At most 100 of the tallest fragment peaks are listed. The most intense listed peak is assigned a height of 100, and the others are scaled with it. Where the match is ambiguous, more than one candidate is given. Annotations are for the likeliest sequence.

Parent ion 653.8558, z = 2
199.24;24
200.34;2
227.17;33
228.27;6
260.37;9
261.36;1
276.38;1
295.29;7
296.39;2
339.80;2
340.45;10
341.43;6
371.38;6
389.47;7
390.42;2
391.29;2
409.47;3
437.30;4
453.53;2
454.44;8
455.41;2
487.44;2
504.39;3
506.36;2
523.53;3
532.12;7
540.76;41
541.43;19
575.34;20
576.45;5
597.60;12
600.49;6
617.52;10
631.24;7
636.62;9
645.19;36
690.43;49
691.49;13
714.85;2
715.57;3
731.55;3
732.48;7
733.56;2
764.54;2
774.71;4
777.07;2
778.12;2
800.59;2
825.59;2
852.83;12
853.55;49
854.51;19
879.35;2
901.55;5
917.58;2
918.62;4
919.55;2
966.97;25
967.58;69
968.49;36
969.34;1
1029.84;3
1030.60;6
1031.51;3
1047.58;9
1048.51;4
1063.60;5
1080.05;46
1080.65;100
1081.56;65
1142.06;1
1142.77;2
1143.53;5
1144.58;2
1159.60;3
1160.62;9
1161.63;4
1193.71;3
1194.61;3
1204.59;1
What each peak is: 260.37 = y2, 389.47 = y3, 575.34 = y4, 690.43 = y5, 853.55 = y6, 967.58 = y7, 1080.65 = y8, 540.76 = y8²⁺, 1193.71 = y9, 597.60 = y9²⁺, 227.17 = b2, 340.45 = b3, 454.44 = b4, 617.52 = b5, 732.48 = b6, 918.62 = b7, 1047.58 = b8, 1160.62 = b9, 371.38 = y3-H2O, 1063.60 = y8-NH3, 437.30 = b4-NH3, 600.49 = b5-NH3, 715.57 = b6-NH3, 901.55 = b7-NH3, 1030.60 = b8-NH3, 1143.53 = b9-NH3, 199.24 = a2, 645.19 = prec-H2O²⁺, 390.42 = y3 13C, 455.41 = b4 13C, 576.45 = y4 13C, 691.49 = y5 13C, 733.56 = b6 13C, 854.51 = y6 13C, 919.55 = b7 13C, 968.49 = y7 13C, 1031.51 = b8-NH3 13C, 1048.51 = b8 13C, 1081.56 = y8 13C, 1144.58 = b9-NH3 13C, 1161.63 = b9 13C, 1194.61 = y9 13C
Rank 1: LLLNYDWELK (confidence 0.99)
PTMs: none; Calculated mass: 1305.6969 Da; Precursor mass error: +0.1 ppm; Matched intensity: 78%; Backbone bonds with an ion: 9 of 9; Neutral mass: 1305.697 Da

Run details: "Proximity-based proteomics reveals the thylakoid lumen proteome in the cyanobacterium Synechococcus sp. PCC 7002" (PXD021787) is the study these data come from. Organisms in this study: Synechococcus sp. and Picosynechococcus sp. PCC 7002. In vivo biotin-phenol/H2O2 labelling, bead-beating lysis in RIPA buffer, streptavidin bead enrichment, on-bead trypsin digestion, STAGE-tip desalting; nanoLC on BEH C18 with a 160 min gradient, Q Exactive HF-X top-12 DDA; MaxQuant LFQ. The digesting enzyme was trypsin. These spectra were measured on Q Exactive HF-X. Fragment masses are of low resolution, good to about 0.5 m/z.